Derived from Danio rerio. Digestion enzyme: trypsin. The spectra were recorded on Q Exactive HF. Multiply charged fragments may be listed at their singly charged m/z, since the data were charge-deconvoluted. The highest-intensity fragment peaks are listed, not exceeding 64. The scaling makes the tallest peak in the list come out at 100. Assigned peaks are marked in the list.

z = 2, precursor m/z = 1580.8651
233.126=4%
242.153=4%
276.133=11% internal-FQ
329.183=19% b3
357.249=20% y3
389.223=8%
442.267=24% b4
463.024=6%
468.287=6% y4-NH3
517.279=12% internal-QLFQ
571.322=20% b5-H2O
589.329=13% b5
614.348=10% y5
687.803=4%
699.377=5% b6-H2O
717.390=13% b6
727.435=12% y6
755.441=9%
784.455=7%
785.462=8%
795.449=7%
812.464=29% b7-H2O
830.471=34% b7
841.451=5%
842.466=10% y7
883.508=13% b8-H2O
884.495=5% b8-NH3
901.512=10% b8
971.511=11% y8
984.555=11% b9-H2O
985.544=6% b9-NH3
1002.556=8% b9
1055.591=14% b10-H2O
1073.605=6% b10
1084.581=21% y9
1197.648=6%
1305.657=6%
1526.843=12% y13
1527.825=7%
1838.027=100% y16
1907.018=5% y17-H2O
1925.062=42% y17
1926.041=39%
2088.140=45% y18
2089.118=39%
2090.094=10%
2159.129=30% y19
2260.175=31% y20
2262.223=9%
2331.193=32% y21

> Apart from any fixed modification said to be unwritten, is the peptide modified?
No reportable modification.

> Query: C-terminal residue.
K = lysine.

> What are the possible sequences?
- TVQLFQIATAYSPTLSELIIEDIEQPIK: 0.90